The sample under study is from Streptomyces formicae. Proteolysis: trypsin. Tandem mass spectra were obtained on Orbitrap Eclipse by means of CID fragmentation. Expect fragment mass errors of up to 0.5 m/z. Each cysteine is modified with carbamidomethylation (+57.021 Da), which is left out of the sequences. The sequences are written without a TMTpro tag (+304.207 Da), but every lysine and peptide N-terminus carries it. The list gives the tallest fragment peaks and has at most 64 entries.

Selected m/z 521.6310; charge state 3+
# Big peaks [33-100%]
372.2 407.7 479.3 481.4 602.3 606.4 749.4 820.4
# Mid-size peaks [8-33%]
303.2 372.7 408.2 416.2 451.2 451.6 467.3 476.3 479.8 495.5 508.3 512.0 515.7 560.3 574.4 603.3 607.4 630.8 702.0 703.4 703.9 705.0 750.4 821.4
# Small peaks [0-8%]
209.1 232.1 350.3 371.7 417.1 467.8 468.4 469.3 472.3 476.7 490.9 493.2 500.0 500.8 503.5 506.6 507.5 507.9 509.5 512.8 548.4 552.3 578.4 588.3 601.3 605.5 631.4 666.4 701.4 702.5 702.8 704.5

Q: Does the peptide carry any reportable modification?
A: No, none to report.

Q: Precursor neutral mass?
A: Applying (m/z − 1.00728) × 3 yields 1561.871 Da.

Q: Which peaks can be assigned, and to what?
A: 232.1 = y2, 303.2 = y3, 372.2 = b4(2+), 407.7 = b5(2+), 416.2 = y4, 417.1 = y4 iso1, 479.3 = y8(2+), 481.4 = b6(2+), 493.2 = b2, 515.7 = p-18(3+), 574.4 = b7(2+), 578.4 = a3, 588.3 = b3-18, 602.3 = y5, 603.3 = y5 iso1, 606.4 = b3, 607.4 = b3 iso1, 630.8 = b8(2+), 666.4 = b9(2+), 749.4 = y6, 750.4 = y6 iso1, 820.4 = y7, 821.4 = y7 iso1

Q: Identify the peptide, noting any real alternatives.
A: TSIHAFWLAGR
ID confidence: very high, 99%

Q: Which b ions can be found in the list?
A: b2, b3, b4, b5, b6, b7, b8 and b9.

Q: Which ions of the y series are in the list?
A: y2, y3, y4, y5, y6, y7 and y8.

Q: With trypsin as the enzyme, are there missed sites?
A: None.